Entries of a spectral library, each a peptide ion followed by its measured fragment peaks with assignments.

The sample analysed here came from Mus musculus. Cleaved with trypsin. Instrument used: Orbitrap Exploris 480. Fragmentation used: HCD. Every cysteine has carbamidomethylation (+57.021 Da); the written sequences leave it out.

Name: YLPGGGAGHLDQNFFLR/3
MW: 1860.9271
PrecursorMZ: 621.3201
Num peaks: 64
110.072 15 imm. H
120.081 21 imm. F
127.087 5 int PG-CO
129.102 10
130.086 4
136.076 84 imm. Y
147.113 8
155.082 9 int PG
159.092 5
171.149 23
173.129 5
175.119 16 y1
186.124 6
199.144 8
226.119 5
234.147 6
249.160 67 a2
253.627 8
267.624 16
272.748 4
277.156 14 b2
288.203 6 y2
295.148 4
314.171 8
324.169 5
340.163 7 int PGGGA
381.678 8
409.193 6
435.270 8 y3
444.604 4
523.268 6
523.593 7
523.930 9
529.267 73 y15^3
529.602 83 y15^3 iso1
534.244 15
582.342 8 y4
585.280 5
595.320 5 y9^2
623.813 8 y10^2
670.328 7
688.853 5
696.382 7 y5
716.364 21 y13^2
732.848 5
735.870 13 y14-H2O^2
744.872 65 y14^2
762.344 6
763.357 5
785.398 8
793.396 100 y15^2
810.378 4 b9
817.364 12
824.452 18 y6
851.450 12
907.439 5
930.451 8
939.468 35 y7
981.474 13
1002.497 6
1045.469 26
1052.547 24 y8
1189.617 7 y9
1246.633 7 y10
ID confidence: firm, 99%

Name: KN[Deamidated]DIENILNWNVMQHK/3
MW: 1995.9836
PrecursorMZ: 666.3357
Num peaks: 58
110.072 56 imm. H
111.192 12
111.566 12
120.081 59
129.102 81 y1-H2O
130.066 14
136.076 31
147.113 48 y1
159.092 94 imm. W
175.119 28
183.150 21
185.166 17
187.107 26
211.144 41
215.103 27
228.136 15 int NI
244.131 12 b2
255.110 55
260.198 31
284.123 12
284.173 30 y2
359.158 20 b3
406.203 13
472.233 20
543.272 34 y4
601.283 17 b5
609.796 32
635.343 22
642.339 32 y5
655.317 21
659.654 18
660.661 39 p-NH3^3
694.372 15
698.297 22 b6-NH3
715.326 62 b6
745.396 15
747.356 20
747.867 62
748.362 100
756.384 52 y6
782.368 14
811.388 21 b7-NH3
828.410 73 b7
830.423 31
837.439 16
860.432 33
877.473 23
878.441 19
892.452 33
942.473 47
943.464 23
963.486 43
968.465 19
1055.529 33 b9
1056.513 53 y8
1169.580 25 y9
1234.542 16
1495.687 16
ID confidence: firm, 98%